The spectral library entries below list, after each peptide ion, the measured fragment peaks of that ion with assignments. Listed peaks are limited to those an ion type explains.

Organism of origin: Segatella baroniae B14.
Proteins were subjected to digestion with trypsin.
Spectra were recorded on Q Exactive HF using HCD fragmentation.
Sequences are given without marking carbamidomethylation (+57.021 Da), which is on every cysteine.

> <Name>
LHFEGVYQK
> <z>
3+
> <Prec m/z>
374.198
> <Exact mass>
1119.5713
m/z: 84.045; intensity: 0.111; annotation: imm(E-H2O)
m/z: 84.081; intensity: 0.230; annotation: imm(K-NH3)
m/z: 86.097; intensity: 0.293; annotation: imm(L/I)
m/z: 101.071; intensity: 0.033; annotation: imm(Q)
m/z: 102.055; intensity: 0.083; annotation: imm(E)
m/z: 110.072; intensity: 0.268; annotation: imm(H)
m/z: 120.081; intensity: 0.226; annotation: imm(F)
m/z: 129.102; intensity: 0.394; annotation: y1-H2O
m/z: 130.086; intensity: 0.182; annotation: y1-NH3
m/z: 136.076; intensity: 1.000; annotation: imm(Y)
m/z: 147.113; intensity: 0.369; annotation: y1
m/z: 211.107; intensity: 0.028; annotation: y3-NH3^2+
m/z: 219.621; intensity: 0.093; annotation: y3^2+
m/z: 223.155; intensity: 0.096; annotation: a2
m/z: 251.150; intensity: 0.694; annotation: b2
m/z: 257.162; intensity: 0.169; annotation: y2-H2O
m/z: 258.144; intensity: 0.360; annotation: y2-NH3
m/z: 264.134; intensity: 0.047; annotation: b4^2+
m/z: 275.171; intensity: 0.142; annotation: y2
m/z: 285.134; intensity: 0.117; annotation: HF internal
m/z: 292.129; intensity: 0.322; annotation: YQ internal
m/z: 334.139; intensity: 0.094; annotation: FEG internal
m/z: 380.206; intensity: 0.029; annotation: b3-H2O
m/z: 398.218; intensity: 0.244; annotation: b3
m/z: 438.234; intensity: 0.593; annotation: y3
m/z: 471.198; intensity: 0.077; annotation: HFEG internal
m/z: 527.261; intensity: 0.042; annotation: b4
m/z: 537.303; intensity: 0.035; annotation: y4
m/z: 556.287; intensity: 0.125; annotation: a5
m/z: 566.271; intensity: 0.088; annotation: b5-H2O
m/z: 584.282; intensity: 0.307; annotation: b5
m/z: 594.324; intensity: 0.042; annotation: y5
m/z: 683.352; intensity: 0.039; annotation: b6
Assignment confidence: 99%

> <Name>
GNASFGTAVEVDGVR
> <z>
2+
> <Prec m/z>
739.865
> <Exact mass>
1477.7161
m/z: 120.081; intensity: 0.267; annotation: imm(F)
m/z: 155.045; intensity: 0.129; annotation: b2-NH3
m/z: 158.092; intensity: 0.042; annotation: y1-NH3
m/z: 159.076; intensity: 0.063; annotation: AS internal
m/z: 172.071; intensity: 0.634; annotation: b2
m/z: 175.119; intensity: 0.154; annotation: y1
m/z: 186.087; intensity: 0.044; annotation: NA internal
m/z: 205.097; intensity: 0.036; annotation: FG internal
m/z: 207.112; intensity: 0.110; annotation: SF-CO internal
m/z: 225.098; intensity: 0.037; annotation: b3-H2O
m/z: 226.082; intensity: 0.061; annotation: b3-NH3
m/z: 235.107; intensity: 0.048; annotation: SF internal
m/z: 243.108; intensity: 0.323; annotation: b3
m/z: 312.130; intensity: 0.154; annotation: b4-H2O
m/z: 313.112; intensity: 0.124; annotation: b4-NH3
m/z: 330.141; intensity: 0.114; annotation: b4
m/z: 331.208; intensity: 0.815; annotation: y3
m/z: 446.240; intensity: 0.120; annotation: y4
m/z: 459.197; intensity: 0.086; annotation: b5-H2O
m/z: 460.186; intensity: 0.045; annotation: b5-NH3
m/z: 477.207; intensity: 0.034; annotation: b5
m/z: 492.757; intensity: 0.043; annotation: y10-H2O^2+
m/z: 545.305; intensity: 0.225; annotation: y5
m/z: 566.293; intensity: 0.032; annotation: y11-H2O^2+
m/z: 674.345; intensity: 0.422; annotation: y6
m/z: 773.414; intensity: 0.433; annotation: y7
m/z: 844.451; intensity: 0.459; annotation: y8
m/z: 945.499; intensity: 0.287; annotation: y9
m/z: 984.510; intensity: 0.135; annotation: y10-H2O
m/z: 1002.520; intensity: 1.000; annotation: y10
m/z: 1131.578; intensity: 0.059; annotation: y11-H2O
m/z: 1149.588; intensity: 0.436; annotation: y11
m/z: 1218.610; intensity: 0.046; annotation: y12-H2O
m/z: 1236.620; intensity: 0.246; annotation: y12
m/z: 1307.661; intensity: 0.033; annotation: y13
Assignment confidence: 99%

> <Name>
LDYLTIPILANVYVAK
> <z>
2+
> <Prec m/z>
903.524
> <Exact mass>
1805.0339
m/z: 136.076; intensity: 0.262; annotation: imm(Y)
m/z: 183.149; intensity: 0.043; annotation: IP-CO internal
m/z: 197.128; intensity: 0.046; annotation: LT-H2O internal
m/z: 211.144; intensity: 0.056; annotation: IP internal
m/z: 215.139; intensity: 0.070; annotation: LT internal
m/z: 218.150; intensity: 0.034; annotation: y2
m/z: 229.118; intensity: 0.057; annotation: b2
m/z: 249.159; intensity: 0.048; annotation: YL-CO internal
m/z: 251.103; intensity: 0.043; annotation: DY-CO internal
m/z: 263.138; intensity: 0.050; annotation: VY internal
m/z: 277.154; intensity: 0.047; annotation: YL internal
m/z: 279.097; intensity: 0.040; annotation: DY internal
m/z: 324.227; intensity: 0.051; annotation: IPI internal
m/z: 392.181; intensity: 0.159; annotation: b3
m/z: 395.265; intensity: 0.043; annotation: PILA internal
m/z: 493.228; intensity: 0.040; annotation: DYLT internal
m/z: 509.306; intensity: 0.067; annotation: PILAN internal
m/z: 579.348; intensity: 0.033; annotation: y5
m/z: 588.303; intensity: 0.247; annotation: b5-H2O
m/z: 606.310; intensity: 0.063; annotation: b5
m/z: 608.377; intensity: 0.113; annotation: PILANV internal
m/z: 693.393; intensity: 0.055; annotation: y6
m/z: 701.382; intensity: 0.057; annotation: b6-H2O
m/z: 764.431; intensity: 0.061; annotation: y7
m/z: 877.507; intensity: 0.049; annotation: y8
m/z: 1087.651; intensity: 1.000; annotation: y10
m/z: 1200.741; intensity: 0.103; annotation: y11
m/z: 1301.782; intensity: 0.085; annotation: y12
Assignment confidence: 99%

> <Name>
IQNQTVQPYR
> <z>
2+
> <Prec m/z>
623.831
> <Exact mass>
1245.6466
m/z: 86.097; intensity: 0.734; annotation: imm(L/I)
m/z: 101.071; intensity: 0.034; annotation: imm(Q)
m/z: 136.076; intensity: 0.030; annotation: imm(Y)
m/z: 175.119; intensity: 0.114; annotation: y1
m/z: 214.155; intensity: 0.035; annotation: a2
m/z: 225.123; intensity: 0.152; annotation: b2-NH3
m/z: 242.150; intensity: 0.343; annotation: b2
m/z: 243.109; intensity: 0.126; annotation: QN internal
m/z: 321.156; intensity: 0.020; annotation: y2-NH3
m/z: 326.146; intensity: 0.039; annotation: NQT-H2O internal
m/z: 329.181; intensity: 0.017; annotation: QTV internal
m/z: 338.182; intensity: 0.027; annotation: y2
m/z: 339.166; intensity: 0.021; annotation: b3-NH3
m/z: 344.156; intensity: 0.027; annotation: NQT internal
m/z: 356.192; intensity: 0.067; annotation: b3
m/z: 371.166; intensity: 0.026; annotation: QNQ internal
m/z: 418.207; intensity: 0.064; annotation: y3-NH3
m/z: 435.235; intensity: 0.550; annotation: y3
m/z: 484.252; intensity: 0.021; annotation: b4
m/z: 545.283; intensity: 0.046; annotation: y4-H2O
m/z: 546.267; intensity: 0.064; annotation: y4-NH3
m/z: 558.283; intensity: 0.189; annotation: y9-H2O^2+
m/z: 563.294; intensity: 0.277; annotation: y4
m/z: 567.285; intensity: 0.021; annotation: y9^2+
m/z: 585.298; intensity: 0.019; annotation: b5
m/z: 662.362; intensity: 0.240; annotation: y5
m/z: 763.410; intensity: 0.383; annotation: y6
m/z: 873.458; intensity: 0.019; annotation: y7-H2O
m/z: 874.446; intensity: 0.040; annotation: y7-NH3
m/z: 891.468; intensity: 0.219; annotation: y7
m/z: 987.493; intensity: 0.032; annotation: y8-H2O
m/z: 988.486; intensity: 0.117; annotation: y8-NH3
m/z: 1005.511; intensity: 1.000; annotation: y8
m/z: 1116.542; intensity: 0.111; annotation: y9-NH3
m/z: 1133.569; intensity: 0.039; annotation: y9
Assignment confidence: 99%

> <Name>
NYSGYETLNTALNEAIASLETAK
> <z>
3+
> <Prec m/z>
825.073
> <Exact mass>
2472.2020
m/z: 198.087; intensity: 0.046; annotation: NT-H2O internal
m/z: 201.123; intensity: 0.040; annotation: y2-NH3
m/z: 216.098; intensity: 0.054; annotation: NT internal
m/z: 218.150; intensity: 0.037; annotation: y2
m/z: 226.083; intensity: 0.068; annotation: NE-H2O internal
m/z: 228.135; intensity: 0.059; annotation: LN internal
m/z: 244.093; intensity: 0.128; annotation: NE internal
m/z: 250.119; intensity: 0.450; annotation: a2
m/z: 261.086; intensity: 0.066; annotation: b2-NH3
m/z: 278.113; intensity: 0.264; annotation: b2
m/z: 315.130; intensity: 0.096; annotation: NEA internal
m/z: 319.197; intensity: 0.171; annotation: y3
m/z: 365.144; intensity: 0.057; annotation: b3
m/z: 404.157; intensity: 0.050; annotation: b4-H2O
m/z: 430.230; intensity: 0.093; annotation: y4-H2O
m/z: 448.241; intensity: 0.120; annotation: y4
m/z: 557.235; intensity: 0.040; annotation: a5
m/z: 561.326; intensity: 0.125; annotation: y5
m/z: 585.225; intensity: 0.059; annotation: b5
m/z: 648.356; intensity: 0.474; annotation: y6
m/z: 714.265; intensity: 0.056; annotation: b6
m/z: 719.393; intensity: 1.000; annotation: y7
m/z: 797.305; intensity: 0.055; annotation: b7-H2O
m/z: 815.323; intensity: 0.066; annotation: b7
m/z: 832.476; intensity: 0.591; annotation: y8
m/z: 903.516; intensity: 0.474; annotation: y9
m/z: 910.386; intensity: 0.049; annotation: b8-H2O
m/z: 911.388; intensity: 0.077; annotation: b8-NH3
m/z: 928.407; intensity: 0.090; annotation: b8
m/z: 1014.536; intensity: 0.056; annotation: y10-H2O
m/z: 1025.432; intensity: 0.047; annotation: b9-NH3
m/z: 1032.560; intensity: 0.222; annotation: y10
m/z: 1125.477; intensity: 0.050; annotation: b10-H2O
m/z: 1129.581; intensity: 0.070; annotation: y11-NH3
m/z: 1146.599; intensity: 0.400; annotation: y11
m/z: 1196.510; intensity: 0.054; annotation: b11-H2O
m/z: 1197.503; intensity: 0.069; annotation: b11-NH3
m/z: 1214.535; intensity: 0.041; annotation: b11
m/z: 1242.635; intensity: 0.045; annotation: y12-NH3
m/z: 1259.682; intensity: 0.189; annotation: y12
m/z: 1310.586; intensity: 0.037; annotation: b12-NH3
m/z: 1330.710; intensity: 0.074; annotation: y13
m/z: 1431.752; intensity: 0.052; annotation: y14
m/z: 1528.772; intensity: 0.049; annotation: y15-NH3
m/z: 1545.792; intensity: 0.045; annotation: y15
Assignment confidence: 99%